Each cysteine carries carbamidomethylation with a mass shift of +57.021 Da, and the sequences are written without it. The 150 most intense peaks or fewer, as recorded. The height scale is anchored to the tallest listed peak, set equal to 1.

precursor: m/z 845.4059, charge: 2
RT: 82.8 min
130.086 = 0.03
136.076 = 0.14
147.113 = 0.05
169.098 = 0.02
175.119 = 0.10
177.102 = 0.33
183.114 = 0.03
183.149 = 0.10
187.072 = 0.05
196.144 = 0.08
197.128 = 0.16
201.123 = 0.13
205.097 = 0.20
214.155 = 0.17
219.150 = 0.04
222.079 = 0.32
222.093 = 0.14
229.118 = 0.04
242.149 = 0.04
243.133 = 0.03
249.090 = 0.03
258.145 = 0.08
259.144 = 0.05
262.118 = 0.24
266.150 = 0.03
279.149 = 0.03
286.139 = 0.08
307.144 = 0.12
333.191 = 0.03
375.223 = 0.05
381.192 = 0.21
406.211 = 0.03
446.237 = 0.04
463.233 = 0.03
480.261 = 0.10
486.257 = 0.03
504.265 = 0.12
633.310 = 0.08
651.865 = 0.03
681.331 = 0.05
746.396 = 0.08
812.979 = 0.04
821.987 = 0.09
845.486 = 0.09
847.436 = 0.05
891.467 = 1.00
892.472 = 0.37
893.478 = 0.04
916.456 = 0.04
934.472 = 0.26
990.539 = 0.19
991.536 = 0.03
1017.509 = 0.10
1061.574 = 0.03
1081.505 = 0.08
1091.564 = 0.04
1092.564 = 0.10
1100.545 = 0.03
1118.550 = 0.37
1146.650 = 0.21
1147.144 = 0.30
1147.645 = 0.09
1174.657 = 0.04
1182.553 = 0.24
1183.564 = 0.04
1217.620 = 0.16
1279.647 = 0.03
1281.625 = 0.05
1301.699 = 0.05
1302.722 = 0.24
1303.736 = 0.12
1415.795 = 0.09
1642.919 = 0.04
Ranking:
1) GFGFVTM(+15.99)STLEEVEK (prob. 0.99)
Elemental formula: C75H116N16O26S
Theoretical neutral mass: 1688.7967 Da
Error: +0.3 ppm
Matched intensity: 32%
Bond coverage: 12 of 14
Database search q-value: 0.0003
Species: Cajanus cajan
Observed mass: 1688.797 Da
Fragment matches: 1118.550 (y10-CH4SO), 177.102 (a2), 934.472 (y8), 262.118 (b3), 1182.553 (y10), 205.097 (b2), 1217.620 (y11-CH4SO), 504.265 (y4), 1017.509 (y9-CH4SO), 258.145 (y2-H2O), 633.310 (y5), 1081.505 (y9), 746.396 (y6), 147.113 (y1), 1281.625 (y11), 847.436 (y7), 375.223 (y3), 1183.564 (y10 M+1), 916.456 (y8-H2O), 130.086 (y1-NH3), 486.257 (y4-H2O)

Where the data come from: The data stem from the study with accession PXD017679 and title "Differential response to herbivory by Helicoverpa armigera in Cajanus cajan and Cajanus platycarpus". Sampled organism(s): Cajanus cajan. The sample: material: leaf. The digest was prepared with trypsin. The data come from Q Exactive HF.